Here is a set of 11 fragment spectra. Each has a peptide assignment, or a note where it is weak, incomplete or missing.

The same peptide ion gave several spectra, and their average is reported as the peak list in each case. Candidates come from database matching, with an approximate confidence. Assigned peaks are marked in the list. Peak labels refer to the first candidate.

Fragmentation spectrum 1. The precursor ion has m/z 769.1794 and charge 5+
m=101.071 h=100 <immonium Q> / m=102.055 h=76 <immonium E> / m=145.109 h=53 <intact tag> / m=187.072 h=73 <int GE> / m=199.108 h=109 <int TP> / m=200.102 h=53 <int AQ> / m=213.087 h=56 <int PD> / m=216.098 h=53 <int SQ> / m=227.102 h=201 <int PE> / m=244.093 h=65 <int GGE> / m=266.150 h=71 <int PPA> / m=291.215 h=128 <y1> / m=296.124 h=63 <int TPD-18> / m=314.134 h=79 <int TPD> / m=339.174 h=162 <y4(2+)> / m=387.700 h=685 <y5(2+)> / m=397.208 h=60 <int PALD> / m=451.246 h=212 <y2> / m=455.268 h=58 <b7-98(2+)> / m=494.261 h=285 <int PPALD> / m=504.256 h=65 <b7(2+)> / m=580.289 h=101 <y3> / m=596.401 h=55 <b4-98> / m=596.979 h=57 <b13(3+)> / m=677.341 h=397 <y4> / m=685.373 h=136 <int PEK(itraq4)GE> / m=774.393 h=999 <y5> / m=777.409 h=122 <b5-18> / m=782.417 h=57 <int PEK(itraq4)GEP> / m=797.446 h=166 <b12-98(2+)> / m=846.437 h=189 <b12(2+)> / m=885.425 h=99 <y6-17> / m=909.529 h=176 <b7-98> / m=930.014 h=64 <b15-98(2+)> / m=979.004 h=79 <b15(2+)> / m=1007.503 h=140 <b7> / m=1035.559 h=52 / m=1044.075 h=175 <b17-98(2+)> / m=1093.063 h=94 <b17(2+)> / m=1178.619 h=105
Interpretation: (itraq4)-RLS(ph)LTPDPEK(itraq4)GEPPALDPESQGGEAQPPEC(cam)K(itraq4), toss-up / (itraq4)-RLSLT(ph)PDPEK(itraq4)GEPPALDPESQGGEAQPPEC(cam)K(itraq4), long shot

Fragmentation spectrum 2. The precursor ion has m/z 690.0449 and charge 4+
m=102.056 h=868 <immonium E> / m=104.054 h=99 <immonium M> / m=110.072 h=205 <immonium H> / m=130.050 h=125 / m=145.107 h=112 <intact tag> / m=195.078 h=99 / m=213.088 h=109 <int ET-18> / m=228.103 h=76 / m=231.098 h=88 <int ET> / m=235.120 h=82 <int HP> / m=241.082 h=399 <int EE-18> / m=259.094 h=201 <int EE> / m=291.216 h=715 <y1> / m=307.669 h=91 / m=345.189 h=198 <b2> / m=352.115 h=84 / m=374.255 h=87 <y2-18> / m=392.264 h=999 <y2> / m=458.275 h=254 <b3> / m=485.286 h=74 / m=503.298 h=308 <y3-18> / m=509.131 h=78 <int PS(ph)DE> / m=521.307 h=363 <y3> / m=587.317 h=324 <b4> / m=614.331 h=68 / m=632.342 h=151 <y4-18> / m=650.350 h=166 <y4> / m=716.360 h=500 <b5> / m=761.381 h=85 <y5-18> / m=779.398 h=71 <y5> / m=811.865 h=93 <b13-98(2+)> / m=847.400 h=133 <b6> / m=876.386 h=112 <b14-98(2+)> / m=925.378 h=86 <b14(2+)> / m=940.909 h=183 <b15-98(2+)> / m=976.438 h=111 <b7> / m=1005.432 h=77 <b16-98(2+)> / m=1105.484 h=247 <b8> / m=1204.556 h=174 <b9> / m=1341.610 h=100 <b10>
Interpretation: (itraq4)-AELEEMEEVHPS(ph)DEEEEETK(itraq4), near certain
Cleavages seen: 15 of 19

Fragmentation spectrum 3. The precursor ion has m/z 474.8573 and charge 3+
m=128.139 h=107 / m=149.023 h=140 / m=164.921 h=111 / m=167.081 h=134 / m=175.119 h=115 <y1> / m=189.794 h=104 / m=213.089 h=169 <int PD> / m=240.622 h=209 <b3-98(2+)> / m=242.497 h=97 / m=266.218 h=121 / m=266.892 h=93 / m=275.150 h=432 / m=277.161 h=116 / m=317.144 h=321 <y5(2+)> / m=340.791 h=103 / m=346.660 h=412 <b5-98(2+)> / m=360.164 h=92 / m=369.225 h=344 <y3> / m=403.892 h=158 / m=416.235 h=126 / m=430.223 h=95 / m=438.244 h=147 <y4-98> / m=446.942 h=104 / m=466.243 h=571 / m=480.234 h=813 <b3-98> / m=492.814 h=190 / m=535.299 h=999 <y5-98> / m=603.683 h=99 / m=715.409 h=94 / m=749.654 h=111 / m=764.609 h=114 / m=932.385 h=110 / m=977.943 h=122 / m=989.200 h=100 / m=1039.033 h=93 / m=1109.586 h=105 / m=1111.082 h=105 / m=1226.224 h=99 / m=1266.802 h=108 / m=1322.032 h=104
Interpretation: (itraq4)-HDT(ph)PDPS(ph)PPR, near certain
Cleavages seen: 3 of 9

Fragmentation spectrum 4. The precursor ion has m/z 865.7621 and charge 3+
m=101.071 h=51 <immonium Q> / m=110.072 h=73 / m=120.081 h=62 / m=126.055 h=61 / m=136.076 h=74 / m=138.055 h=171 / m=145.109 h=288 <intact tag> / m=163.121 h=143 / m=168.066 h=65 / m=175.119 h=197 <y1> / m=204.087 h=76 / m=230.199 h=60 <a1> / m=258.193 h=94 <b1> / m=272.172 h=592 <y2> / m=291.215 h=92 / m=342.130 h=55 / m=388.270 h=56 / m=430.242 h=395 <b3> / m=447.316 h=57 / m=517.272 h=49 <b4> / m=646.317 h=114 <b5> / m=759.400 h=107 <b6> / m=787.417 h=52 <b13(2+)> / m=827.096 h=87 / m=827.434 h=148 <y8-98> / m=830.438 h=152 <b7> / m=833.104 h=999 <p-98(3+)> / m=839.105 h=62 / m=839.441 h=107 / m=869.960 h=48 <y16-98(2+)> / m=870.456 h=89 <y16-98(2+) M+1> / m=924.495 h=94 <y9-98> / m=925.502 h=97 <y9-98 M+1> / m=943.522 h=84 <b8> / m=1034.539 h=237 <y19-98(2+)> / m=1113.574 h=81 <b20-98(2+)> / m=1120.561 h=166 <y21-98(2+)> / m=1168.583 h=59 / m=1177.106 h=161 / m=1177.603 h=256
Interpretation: (itraq4)-LGDSELALVC(cam)SQRPASLSQS(ph)PR, likely / (itraq4)-LGDSELALVC(cam)SQRPASLS(ph)QSPR, long shot / (itraq4)-LGDSELALVC(cam)SQRPAS(ph)LSQSPR, long shot

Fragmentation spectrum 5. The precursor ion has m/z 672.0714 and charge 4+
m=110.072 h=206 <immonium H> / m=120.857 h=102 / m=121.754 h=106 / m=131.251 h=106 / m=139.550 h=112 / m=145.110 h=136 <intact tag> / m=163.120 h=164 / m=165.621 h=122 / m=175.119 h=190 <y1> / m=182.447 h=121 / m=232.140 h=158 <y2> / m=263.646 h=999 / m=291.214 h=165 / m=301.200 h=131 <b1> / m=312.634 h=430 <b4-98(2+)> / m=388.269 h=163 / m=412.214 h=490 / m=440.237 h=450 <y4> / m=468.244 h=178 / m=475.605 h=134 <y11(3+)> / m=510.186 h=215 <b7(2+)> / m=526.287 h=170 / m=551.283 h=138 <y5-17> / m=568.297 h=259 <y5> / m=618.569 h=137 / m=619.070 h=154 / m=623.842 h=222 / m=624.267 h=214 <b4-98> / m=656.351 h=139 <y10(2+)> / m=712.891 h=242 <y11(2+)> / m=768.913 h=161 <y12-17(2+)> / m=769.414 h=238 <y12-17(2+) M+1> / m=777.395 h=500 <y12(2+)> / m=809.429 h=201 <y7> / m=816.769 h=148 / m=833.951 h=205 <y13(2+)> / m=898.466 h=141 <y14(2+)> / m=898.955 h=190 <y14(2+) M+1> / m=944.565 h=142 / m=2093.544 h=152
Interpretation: (itraq4)-RS(ph)SS(ph)PAELELK(itraq4)DDLQQAHGR, toss-up / (itraq4)-RSS(ph)S(ph)PAELELK(itraq4)DDLQQAHGR, long shot / (itraq4)-RS(ph)S(ph)SPAELELK(itraq4)DDLQQAHGR, long shot

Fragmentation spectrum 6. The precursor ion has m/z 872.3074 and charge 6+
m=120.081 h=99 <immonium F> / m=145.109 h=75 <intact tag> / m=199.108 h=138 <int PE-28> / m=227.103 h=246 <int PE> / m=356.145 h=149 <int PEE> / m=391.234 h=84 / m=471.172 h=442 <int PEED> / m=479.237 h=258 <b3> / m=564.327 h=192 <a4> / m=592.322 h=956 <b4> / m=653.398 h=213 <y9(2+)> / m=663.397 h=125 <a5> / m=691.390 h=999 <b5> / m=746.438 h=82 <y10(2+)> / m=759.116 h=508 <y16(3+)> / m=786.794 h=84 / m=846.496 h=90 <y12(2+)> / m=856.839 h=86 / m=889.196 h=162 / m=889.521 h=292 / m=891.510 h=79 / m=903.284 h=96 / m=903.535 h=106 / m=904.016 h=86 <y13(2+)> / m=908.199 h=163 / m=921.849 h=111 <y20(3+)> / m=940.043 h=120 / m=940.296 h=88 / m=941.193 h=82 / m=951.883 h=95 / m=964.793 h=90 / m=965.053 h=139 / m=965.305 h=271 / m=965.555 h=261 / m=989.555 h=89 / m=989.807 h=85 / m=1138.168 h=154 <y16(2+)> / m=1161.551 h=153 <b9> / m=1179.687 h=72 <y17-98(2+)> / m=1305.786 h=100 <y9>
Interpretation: (itraq4)-NYGLVPEEDITFIK(itraq4)EQIMGPPIT(ph)PVK(itraq4)DSLWPYK(itraq4)GRPATK(itraq4), likely / (itraq4)-NYGLVPEEDIT(ph)FIK(itraq4)EQIMGPPITPVK(itraq4)DSLWPYK(itraq4)GRPATK(itraq4), long shot

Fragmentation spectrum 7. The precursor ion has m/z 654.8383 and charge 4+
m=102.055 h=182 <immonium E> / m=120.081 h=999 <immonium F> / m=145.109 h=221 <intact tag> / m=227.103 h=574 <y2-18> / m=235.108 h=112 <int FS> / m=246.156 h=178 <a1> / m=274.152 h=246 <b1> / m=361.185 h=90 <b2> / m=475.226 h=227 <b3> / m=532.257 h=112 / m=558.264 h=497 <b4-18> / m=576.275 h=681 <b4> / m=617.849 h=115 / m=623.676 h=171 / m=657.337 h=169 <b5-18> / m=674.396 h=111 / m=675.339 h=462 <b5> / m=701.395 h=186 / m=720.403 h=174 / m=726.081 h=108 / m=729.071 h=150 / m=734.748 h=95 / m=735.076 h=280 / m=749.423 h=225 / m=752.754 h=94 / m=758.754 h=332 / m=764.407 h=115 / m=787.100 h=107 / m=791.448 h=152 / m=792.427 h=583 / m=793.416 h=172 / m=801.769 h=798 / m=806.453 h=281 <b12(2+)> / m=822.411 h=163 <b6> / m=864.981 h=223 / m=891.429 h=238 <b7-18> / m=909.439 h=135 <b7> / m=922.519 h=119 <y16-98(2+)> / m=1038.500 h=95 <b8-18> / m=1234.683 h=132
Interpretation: (itraq4)-ESNTVFSFLGLK(itraq4)PRPAS(ph)TAEP, toss-up / (itraq4)-ESNTVFSFLGLK(itraq4)PRPAST(ph)AEP, long shot

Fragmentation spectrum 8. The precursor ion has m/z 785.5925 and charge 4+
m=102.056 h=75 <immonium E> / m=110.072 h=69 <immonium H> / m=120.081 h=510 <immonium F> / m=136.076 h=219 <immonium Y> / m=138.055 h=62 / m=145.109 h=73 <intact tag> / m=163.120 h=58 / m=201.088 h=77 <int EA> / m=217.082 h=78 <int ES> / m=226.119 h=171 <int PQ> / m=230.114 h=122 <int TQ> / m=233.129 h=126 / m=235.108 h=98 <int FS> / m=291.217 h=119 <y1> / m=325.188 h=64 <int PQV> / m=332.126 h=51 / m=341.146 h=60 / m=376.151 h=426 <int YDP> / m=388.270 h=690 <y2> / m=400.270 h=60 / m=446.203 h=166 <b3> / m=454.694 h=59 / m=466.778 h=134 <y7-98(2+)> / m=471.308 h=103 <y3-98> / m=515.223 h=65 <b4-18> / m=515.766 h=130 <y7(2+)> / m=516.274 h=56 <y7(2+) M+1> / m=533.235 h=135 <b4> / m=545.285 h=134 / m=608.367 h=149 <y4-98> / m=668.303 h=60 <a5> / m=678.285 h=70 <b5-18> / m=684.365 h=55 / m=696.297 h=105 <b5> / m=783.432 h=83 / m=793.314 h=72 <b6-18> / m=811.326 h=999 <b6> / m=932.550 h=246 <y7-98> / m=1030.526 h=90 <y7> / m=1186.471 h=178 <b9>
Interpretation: (itraq4)-DGESYDPYDFSEAETQMPQVHT(ph)PK(itraq4), very likely
Cleavages seen: 8 of 23

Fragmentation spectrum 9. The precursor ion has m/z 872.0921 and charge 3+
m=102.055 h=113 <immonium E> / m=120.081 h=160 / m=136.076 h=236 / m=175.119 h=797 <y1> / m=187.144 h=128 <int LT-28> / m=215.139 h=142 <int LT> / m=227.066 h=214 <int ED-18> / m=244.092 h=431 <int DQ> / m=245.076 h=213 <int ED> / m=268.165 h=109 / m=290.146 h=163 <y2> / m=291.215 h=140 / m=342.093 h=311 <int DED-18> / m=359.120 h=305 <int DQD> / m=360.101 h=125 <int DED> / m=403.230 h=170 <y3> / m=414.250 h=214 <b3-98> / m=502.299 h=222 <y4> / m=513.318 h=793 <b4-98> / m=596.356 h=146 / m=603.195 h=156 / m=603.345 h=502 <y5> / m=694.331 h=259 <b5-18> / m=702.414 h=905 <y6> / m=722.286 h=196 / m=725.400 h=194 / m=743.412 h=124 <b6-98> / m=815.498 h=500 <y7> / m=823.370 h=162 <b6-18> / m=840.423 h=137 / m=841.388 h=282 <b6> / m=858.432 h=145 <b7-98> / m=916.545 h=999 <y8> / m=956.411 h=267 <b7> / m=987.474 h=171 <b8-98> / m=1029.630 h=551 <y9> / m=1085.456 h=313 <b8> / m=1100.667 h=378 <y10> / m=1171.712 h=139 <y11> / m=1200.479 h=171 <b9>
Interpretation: (itraq4)-LSS(ph)VTEDEDQDAALTIVTVLDR, toss-up / (itraq4)-LS(ph)SVTEDEDQDAALTIVTVLDR, toss-up

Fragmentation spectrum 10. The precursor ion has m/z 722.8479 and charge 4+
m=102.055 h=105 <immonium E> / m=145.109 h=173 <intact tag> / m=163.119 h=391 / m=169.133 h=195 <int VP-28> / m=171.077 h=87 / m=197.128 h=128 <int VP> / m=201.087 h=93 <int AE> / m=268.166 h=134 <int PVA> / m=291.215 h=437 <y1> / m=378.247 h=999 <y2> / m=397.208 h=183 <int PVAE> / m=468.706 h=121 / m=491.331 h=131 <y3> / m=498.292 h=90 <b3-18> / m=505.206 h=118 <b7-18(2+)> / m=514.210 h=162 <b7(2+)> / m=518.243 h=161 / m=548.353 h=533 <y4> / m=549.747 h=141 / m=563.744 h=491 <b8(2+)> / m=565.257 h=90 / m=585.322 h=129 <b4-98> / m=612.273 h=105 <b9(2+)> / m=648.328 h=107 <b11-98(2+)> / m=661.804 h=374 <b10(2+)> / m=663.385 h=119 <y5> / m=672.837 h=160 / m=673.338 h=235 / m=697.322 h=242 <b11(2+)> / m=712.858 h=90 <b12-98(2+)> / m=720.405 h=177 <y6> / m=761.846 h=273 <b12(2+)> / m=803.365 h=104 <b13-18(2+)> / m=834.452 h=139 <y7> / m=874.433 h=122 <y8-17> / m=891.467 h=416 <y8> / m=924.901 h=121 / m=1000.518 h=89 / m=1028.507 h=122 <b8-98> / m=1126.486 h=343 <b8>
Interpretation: (itraq4)-RQSS(ph)PSC(cam)VPVAETSSSIGNGDGISK(itraq4), likely / (itraq4)-RQS(ph)SPSC(cam)VPVAETSSSIGNGDGISK(itraq4), long shot / (itraq4)-RQSSPS(ph)C(cam)VPVAETSSSIGNGDGISK(itraq4), long shot

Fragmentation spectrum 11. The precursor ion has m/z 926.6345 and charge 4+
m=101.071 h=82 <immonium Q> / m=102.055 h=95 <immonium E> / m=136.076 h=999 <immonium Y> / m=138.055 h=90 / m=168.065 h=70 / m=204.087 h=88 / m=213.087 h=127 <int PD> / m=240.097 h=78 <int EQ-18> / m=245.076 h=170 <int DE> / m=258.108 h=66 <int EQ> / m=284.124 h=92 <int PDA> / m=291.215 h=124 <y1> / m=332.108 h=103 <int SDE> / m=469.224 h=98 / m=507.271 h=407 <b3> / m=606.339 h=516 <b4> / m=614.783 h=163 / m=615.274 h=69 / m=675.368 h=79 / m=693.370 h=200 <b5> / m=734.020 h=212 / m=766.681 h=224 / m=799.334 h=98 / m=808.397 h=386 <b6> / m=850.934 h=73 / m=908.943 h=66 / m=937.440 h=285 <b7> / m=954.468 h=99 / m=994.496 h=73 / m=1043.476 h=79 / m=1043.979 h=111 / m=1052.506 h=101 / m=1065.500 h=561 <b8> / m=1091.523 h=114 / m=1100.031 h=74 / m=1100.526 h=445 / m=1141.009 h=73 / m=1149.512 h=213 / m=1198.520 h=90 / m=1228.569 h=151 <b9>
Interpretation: (itraq4)-SFQVSDEQYPDATDEDLTS(ph)HMK(itraq4)S(ph)GES(ph)K(itraq4), long shot / (itraq4)-SFQVSDEQYPDATDEDLT(ph)SHMK(itraq4)S(ph)GES(ph)K(itraq4), long shot / (itraq4)-SFQVSDEQYPDAT(ph)DEDLTSHMK(itraq4)S(ph)GES(ph)K(itraq4), long shot / (itraq4)-SFQVSDEQYPDATDEDLT(ph)S(ph)HMK(itraq4)SGES(ph)K(itraq4), long shot

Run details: Organism(s): Mus musculus. The experiment used HCD for fragmentation.